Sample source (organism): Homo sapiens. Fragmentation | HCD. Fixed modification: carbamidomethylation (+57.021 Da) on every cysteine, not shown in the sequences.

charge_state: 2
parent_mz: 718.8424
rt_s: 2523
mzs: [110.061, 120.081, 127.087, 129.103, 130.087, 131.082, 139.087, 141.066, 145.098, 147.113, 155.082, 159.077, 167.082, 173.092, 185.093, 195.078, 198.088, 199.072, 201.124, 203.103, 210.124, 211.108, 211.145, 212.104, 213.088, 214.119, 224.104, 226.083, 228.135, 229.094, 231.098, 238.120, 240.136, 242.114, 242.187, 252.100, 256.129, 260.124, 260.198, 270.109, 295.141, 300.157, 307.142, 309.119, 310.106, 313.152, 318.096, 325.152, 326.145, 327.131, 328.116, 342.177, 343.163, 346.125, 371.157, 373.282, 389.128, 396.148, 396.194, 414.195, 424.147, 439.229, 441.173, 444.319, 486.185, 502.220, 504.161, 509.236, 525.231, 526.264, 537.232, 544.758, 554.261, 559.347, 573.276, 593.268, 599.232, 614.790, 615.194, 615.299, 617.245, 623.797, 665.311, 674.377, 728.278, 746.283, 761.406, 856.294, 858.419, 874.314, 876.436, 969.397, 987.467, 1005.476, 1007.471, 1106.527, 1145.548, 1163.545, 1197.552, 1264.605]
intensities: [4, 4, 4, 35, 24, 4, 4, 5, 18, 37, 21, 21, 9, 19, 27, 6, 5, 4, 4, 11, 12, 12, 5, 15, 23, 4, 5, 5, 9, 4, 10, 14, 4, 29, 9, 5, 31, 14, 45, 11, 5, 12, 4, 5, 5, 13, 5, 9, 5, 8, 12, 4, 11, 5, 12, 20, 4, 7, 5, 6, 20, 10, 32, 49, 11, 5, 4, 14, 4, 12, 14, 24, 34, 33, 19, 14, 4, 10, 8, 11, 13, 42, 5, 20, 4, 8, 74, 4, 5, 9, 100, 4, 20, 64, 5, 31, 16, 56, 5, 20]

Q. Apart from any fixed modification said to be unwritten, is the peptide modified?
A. Nope.

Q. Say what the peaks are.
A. [(147.113, "y1"), (260.198, "y2"), (373.282, "y3"), (444.319, "y4"), (559.347, "y5"), (674.377, "y6"), (761.406, "y7"), (876.436, "y8"), (1005.476, "y9"), (1106.527, "y10"), (1163.545, "y11"), (1264.605, "y12"), (173.092, "b2"), (129.103, "y1-H2O"), (130.087, "y1-NH3"), (242.187, "y2-H2O"), (858.419, "y8-H2O"), (987.467, "y9-H2O"), (544.758, "y10-H2O^2+"), (573.276, "y11-H2O^2+"), (623.797, "y12-H2O^2+"), (155.082, "b2-H2O"), (256.129, "b3-H2O"), (313.152, "b4-H2O"), (414.195, "b5-H2O"), (145.098, "a2"), (131.082, "TG-CO internal"), (141.066, "TG-H2O internal"), (159.077, "TG internal"), (185.093, "TT-H2O internal"), (203.103, "TT internal"), (213.088, "TE-H2O internal"), (231.098, "TE internal"), (242.114, "TTG-H2O internal"), (260.124, "TTG internal"), (300.157, "DAL internal"), (318.096, "DSD internal"), (328.116, "TED-H2O internal"), (346.125, "TED internal")]

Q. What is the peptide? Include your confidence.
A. ATTGTEDSDDALLK
Probability correct: 99%
Lower-ranked matches: n/a

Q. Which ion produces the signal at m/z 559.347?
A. It is y5 at m/z 559.347: the last 5 residues (DALLK), charge 1+.